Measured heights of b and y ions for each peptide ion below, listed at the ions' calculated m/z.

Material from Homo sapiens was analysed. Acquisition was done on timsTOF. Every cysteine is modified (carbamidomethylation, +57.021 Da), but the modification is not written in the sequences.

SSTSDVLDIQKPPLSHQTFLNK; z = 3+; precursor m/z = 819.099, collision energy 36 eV
(1281.695,40) y(11);(1184.642,52) y(10);
(1174.595,14) b(11);(1141.113,53) y(20)++;
(1090.589,89) y(19)++;(1047.073,87) y(18)++;
(1041.529,29) b(19)++;(989.560,92) y(17)++;
(974.505,16) y(8);(940.025,48) y(16)++;
(918.441,16) b(9);(887.473,28) y(7);
(883.483,32) y(15)++;(825.970,61) y(14)++;
(769.428,37) y(13)++;(705.399,36) y(12)++;
(690.330,18) b(7);(641.351,100) y(11)++;
(622.356,27) y(5);(577.246,25) b(6);
(521.308,32) y(4);(478.178,52) b(5);
(444.240,62) y(7)++;(374.240,27) y(3);
(276.119,59) b(3)

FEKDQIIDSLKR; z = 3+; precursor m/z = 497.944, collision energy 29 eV
(761.383,67) b(6);(731.441,78) y(6);
(648.299,12) b(5);(618.357,68) y(5);
(608.356,80) y(10)++;(503.330,67) y(4);
(303.214,100) y(2)

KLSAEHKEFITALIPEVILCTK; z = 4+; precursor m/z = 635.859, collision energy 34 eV
(1070.563,9) b(9);(959.523,20) y(8);
(904.501,17) b(16)++;(862.470,45) y(7);
(734.912,58) b(13)++;(733.428,73) y(6);
(678.370,100) b(12)++;(634.359,55) y(5);
(592.327,75) b(10)++;(521.275,86) y(4);
(480.265,64) y(8)++;(408.191,71) y(3)

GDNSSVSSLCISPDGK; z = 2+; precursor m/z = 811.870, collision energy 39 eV
(1336.641,14) y(13);(1249.609,13) y(12);
(1207.526,10) b(12);(1162.577,12) y(11);
(1063.509,30) y(10);(1007.410,16) b(10);
(976.477,2) y(9);(889.445,11) y(8);
(776.361,36) y(7);(647.263,18) b(7);
(616.330,8) y(6);(560.231,12) b(6);
(503.246,100) y(5);(461.163,14) b(5);
(416.214,32) y(4);(374.131,12) b(4);
(319.161,14) y(3);(287.099,19) b(3);
(204.134,16) y(2)

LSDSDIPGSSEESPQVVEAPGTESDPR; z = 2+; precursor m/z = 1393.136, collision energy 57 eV
(1256.612,58) y(12);(1157.543,65) y(11);
(1058.475,54) y(10);(929.432,38) y(9);
(858.395,55) y(8);(761.342,100) y(7);
(631.293,59) b(6);(603.273,78) y(5);
(518.209,81) b(5);(387.199,90) y(3);
(272.172,74) y(2)

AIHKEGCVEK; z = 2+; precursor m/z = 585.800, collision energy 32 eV
(1024.488,21) b(9);(986.472,63) y(8);
(895.445,100) b(8);(849.413,66) y(7);
(796.377,59) b(7);(721.319,55) y(6);
(592.276,60) y(5);(322.187,67) b(3);
(276.155,59) y(2)

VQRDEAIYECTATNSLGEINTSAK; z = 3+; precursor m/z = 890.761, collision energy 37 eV
(1234.627,63) y(12);(1183.550,55) b(21)++;
(1133.580,46) y(11);(975.489,41) b(8);
(932.505,27) y(9);(926.431,58) b(16)++;
(819.421,78) y(8);(812.426,45) b(7);
(699.342,43) b(6);(632.785,100) b(10)++;
(552.770,91) b(9)++;(520.273,86) y(5)

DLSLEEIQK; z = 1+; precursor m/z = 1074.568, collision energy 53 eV
(928.462,60) b(8);(800.404,100) b(7);
(687.320,52) b(6);(646.341,61) y(5);
(558.277,37) b(5);(517.298,44) y(4);
(388.255,61) y(3)

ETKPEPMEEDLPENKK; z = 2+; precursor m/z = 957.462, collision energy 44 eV
(1186.493,42) b(10);(1071.466,28) b(9);
(843.457,33) y(7);(728.430,39) y(6);
(615.346,76) y(5);(585.288,53) b(5);
(389.251,100) y(3);(359.193,48) b(3)

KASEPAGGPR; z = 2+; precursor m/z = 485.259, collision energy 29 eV
(841.416,100) y(9);(795.400,26) b(9);
(770.379,92) y(8);(698.347,27) b(8);
(683.347,29) y(7);(641.325,45) b(7);
(554.305,44) y(6);(457.252,55) y(5);
(386.215,69) y(4)